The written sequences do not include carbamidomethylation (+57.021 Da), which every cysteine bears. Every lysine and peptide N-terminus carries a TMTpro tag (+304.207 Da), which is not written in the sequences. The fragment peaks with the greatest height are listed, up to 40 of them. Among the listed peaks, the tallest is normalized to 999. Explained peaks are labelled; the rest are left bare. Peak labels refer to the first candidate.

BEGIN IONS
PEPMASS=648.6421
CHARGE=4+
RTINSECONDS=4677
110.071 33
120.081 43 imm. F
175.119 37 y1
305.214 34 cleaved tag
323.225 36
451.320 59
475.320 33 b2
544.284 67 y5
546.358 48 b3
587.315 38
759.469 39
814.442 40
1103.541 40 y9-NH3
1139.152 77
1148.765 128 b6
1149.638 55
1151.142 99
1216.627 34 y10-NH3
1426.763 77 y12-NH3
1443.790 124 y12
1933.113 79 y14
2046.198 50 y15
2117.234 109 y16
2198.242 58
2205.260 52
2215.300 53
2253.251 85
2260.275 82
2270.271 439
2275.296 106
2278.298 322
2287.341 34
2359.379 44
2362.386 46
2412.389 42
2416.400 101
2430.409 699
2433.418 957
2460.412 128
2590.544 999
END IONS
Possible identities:
* AVALGKPILCLFRPQSGR (prob. 90%)
Modifications: only the fixed ones; Precursor mass error: +0.1 ppm; Explained intensity: 16%; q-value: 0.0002; Measured neutral mass: 2590.539 Da; Stretches of unproven order: A1-V2, G5-K6, P7-R13, P14-G17

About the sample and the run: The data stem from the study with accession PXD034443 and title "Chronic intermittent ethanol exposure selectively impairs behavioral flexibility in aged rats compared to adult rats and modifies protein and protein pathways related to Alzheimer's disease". Sample origin: Rattus norvegicus. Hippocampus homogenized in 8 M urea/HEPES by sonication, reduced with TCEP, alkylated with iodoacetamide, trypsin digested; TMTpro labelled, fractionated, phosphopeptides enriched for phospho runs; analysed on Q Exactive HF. Protease: trypsin. The data come from Q Exactive HF.